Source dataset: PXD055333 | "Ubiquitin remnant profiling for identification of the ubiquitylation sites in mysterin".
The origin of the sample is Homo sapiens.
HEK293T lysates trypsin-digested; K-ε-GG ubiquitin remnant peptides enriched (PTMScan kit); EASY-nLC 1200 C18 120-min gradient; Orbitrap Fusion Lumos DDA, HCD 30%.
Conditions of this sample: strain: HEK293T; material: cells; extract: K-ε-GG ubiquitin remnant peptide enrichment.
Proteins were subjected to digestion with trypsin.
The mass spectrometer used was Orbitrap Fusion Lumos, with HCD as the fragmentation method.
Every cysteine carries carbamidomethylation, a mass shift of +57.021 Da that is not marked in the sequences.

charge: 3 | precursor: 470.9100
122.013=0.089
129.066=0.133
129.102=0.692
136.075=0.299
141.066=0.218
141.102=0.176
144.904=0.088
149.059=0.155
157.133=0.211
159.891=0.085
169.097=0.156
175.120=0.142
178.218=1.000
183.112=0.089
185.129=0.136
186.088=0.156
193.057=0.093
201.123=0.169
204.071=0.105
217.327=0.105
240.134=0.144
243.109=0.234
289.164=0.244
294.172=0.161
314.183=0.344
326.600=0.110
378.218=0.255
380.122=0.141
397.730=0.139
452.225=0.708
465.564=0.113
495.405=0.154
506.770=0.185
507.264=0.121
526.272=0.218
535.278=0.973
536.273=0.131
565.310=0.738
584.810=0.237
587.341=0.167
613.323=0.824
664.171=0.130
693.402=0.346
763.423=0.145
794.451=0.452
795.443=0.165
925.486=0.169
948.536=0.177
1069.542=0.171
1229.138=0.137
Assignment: GGAGVGSMTKIYGGR
Confidence: 99%
PTMs: none; Calculated monoisotopic mass: 1409.7085 Da; Error: -0.3 ppm; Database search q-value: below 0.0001; Observed mass: 1409.708 Da; Residues whose order the peaks leave open: G1-A3
What each peak is: int. GA at 129.07, imm(Y) at 136.08, y1 at 175.12, b3 at 186.09, b4 at 243.11, y3 at 289.16, y7++ at 397.73, y4 at 452.23, y9++ at 506.77, y10-H2O++ at 526.27, y10++ at 535.28, y5 at 565.31, y11++ at 584.81, y12++ at 613.32, y6 at 693.40, y7 at 794.45, y8 at 925.49, y10 at 1069.54